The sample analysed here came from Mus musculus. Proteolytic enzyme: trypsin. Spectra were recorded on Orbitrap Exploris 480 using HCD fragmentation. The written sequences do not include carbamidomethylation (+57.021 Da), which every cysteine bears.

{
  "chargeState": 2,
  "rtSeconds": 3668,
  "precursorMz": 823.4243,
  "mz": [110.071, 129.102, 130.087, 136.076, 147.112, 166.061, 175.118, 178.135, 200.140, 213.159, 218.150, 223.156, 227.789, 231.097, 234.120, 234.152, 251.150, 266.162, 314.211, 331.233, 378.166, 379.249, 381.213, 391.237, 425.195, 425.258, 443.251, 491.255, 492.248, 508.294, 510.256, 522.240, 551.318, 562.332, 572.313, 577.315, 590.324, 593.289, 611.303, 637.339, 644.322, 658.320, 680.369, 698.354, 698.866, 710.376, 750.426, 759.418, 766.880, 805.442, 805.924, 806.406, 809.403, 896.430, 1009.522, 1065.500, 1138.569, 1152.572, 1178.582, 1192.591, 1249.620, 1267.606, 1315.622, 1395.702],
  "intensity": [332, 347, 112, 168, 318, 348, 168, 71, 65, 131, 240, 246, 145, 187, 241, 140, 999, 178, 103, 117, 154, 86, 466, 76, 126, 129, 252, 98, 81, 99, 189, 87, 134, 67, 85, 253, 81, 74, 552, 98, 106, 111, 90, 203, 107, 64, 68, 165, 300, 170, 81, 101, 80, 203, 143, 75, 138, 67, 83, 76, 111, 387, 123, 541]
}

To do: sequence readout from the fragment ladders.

The neutral mass calculated from the precursor m/z 823.4243 and charge 2+ is 1644.834 Da.

Reading the y ions from the C-terminus, with water plus a proton (19.018) as the start:
y1 147.112: +128.094 = K
y2 218.150: +71.038 = A
y3 331.233: +113.083 = L/I
y5 551.318: +220.085 = perhaps G + Y (order unknown)
y6 680.369: +129.051 = E
y7 809.403: +129.034 = E
y8 896.430: +87.027 = S
y9 1009.522: +113.092 = L/I
y10 1138.569: +129.047 = E
y11 1267.606: +129.037 = E
y12 1395.702: +128.096 = K
From: last y ion; to: whole peptide (MH+); difference: 250.14 = perhaps H + L/I (order unknown)

b series from the N-terminal end, starting value H+ (1.007):
b2 251.150: +250.143 = perhaps H + L/I (order unknown)
b3 379.249: +128.099 = K
b4 508.294: +129.045 = E
b5 637.339: +129.045 = E
b6 750.426: +113.087 = L/I
b? 1152.572: +402.146 = a stretch of undetermined residues
b? 1315.622: +163.050 = Y
Final b -> MH+ less water: 312.21 = maybe R + R

Joining the ladders at b 1152.572 and y 551.318: 57.04 = G

Result: [250.143 Da]KEELSEEGYLAK, incomplete where a mass is shown. L is written for L/I.

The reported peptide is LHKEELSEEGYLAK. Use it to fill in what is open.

- LH: calculated 250.143, observed 250.143
Total: 1644.836 Da calculated, 1644.834 Da from the precursor.

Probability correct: 99%
Peak labels:
110.071: imm H
129.102: y1-H2O
130.087: y1-NH3
136.076: imm Y
147.112: y1
200.140: y2-H2O
218.150: y2
223.156: a2
251.150: b2
266.162: int. HK
314.211: y3-NH3
331.233: y3
379.249: b3
491.255: b4-NH3
508.294: b4
551.318: y5
637.339: b5
658.320: b11^2+
680.369: y6
698.354: y12^2+
750.426: b6
766.880: y13^2+
809.403: y7
896.430: y8
1009.522: y9
1138.569: y10
1152.572: b10
1267.606: y11
1315.622: b11
1395.702: y12